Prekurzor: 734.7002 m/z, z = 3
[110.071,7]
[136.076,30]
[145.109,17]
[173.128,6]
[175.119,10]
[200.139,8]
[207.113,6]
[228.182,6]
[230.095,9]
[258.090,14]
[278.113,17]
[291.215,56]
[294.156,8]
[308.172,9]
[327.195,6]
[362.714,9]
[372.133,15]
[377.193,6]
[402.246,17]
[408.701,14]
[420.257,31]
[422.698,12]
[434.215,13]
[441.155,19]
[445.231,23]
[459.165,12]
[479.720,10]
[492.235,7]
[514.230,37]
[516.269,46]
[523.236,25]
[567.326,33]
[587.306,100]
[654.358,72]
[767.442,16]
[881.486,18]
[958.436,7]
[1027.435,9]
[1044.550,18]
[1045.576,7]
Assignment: [+144.1021]-YHAAPC[+57.0215]NSIYNISFEK[+144.1021]
How sure: firm, 99%
Calculated mass: 2201.0819 Da; Mass error: -1.4 ppm; Backbone bonds with an ion: 14 of 15; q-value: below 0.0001; Source protein: Zona pellucida-binding protein 1 (Zpbp, Q62522); Observed mass: 2201.079 Da; Order not shown by the fragments: P5-C6
Explained peaks:
y(1)+	291.215
y(2)+	420.257
y(3)+	567.326
y(4)+	654.358
y(5)+	767.442
y(6)+	881.486
y(7)+	1044.550
b(1)+	308.172
b(2)+	445.231
b(3)+	516.269
b(4)+	587.306
b(4)++	294.156
b(6)++	422.698
b(7)+	958.436
b(7)++	479.720
b(8)++	523.236
y(2)-H2O+	402.246
b(8)-H2O++	514.230
internal-PC[+57.0215]-CO	230.095
internal-PC[+57.0215]	258.090
internal-YN	278.113
internal-PC[+57.0215]N	372.133
internal-HAAP	377.193
internal-PC[+57.0215]NS	459.165
Imm-H	110.071
Imm-Y	136.076
intact tag	145.109

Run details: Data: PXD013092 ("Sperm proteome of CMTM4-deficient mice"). The sample was taken from Mus musculus. The sample: material: sperm; itraq mix: Cmtm4 knockout and wild type. Digestion enzyme: trypsin. Measured on Q Exactive.